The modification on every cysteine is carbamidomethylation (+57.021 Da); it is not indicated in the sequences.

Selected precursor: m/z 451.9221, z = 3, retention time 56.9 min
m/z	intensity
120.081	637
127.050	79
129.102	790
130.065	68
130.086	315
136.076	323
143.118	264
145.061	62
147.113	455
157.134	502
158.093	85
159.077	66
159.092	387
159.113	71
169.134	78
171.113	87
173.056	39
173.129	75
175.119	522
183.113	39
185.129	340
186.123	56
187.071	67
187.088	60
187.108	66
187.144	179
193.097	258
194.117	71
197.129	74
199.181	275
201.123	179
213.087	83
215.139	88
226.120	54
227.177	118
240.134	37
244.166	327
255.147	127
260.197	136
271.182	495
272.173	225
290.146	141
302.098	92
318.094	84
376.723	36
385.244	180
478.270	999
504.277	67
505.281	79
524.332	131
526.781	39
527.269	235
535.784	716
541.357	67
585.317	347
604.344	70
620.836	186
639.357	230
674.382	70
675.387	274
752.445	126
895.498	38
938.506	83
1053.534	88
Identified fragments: 175.12 y1 +R, 272.17 y2 +P, 541.36 y4 +RL, 271.18 y4++, 478.27 y8++, 535.78 y9++ +N(deam), 585.32 y10++ +V, 620.84 y11++ +A, 185.13 b2 +IA, 158.09 y1-NH3, 255.15 y2-NH3, 524.33 y4-NH3, 639.36 y5-NH3, 752.45 y6-NH3, 376.72 y6-NH3++, 938.51 y8-NH3, 1053.53 y9-NH3, 526.78 y9-H2O++, 527.27 y9-NH3++, 157.13 a2, 143.12 int. AV-CO, 145.06 int. N(deam)G-CO, 159.08 int. GE-CO, 171.11 int. AV, 173.06 int. N(deam)G, 187.07 int. GE, 302.10 int. N(deam)GE
Likeliest peptide: IAVN(deam)GELDRLPR
Reliability: 0.99
Mods: deamidation on N4
Formula: C58H100N18O19
Calculated mass: 1352.7412 Da
Share of listed intensity explained: 49%
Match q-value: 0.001
Species: Treponema denticola
Stretches of unproven order: G5-D8, R9-L10

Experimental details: Biological source: Treponema denticola ATCC 35405. Sample details: strain: ATCC 35405. Peptides were produced with trypsin as the protease. Instrument = Q Exactive; fragmentation = HCD.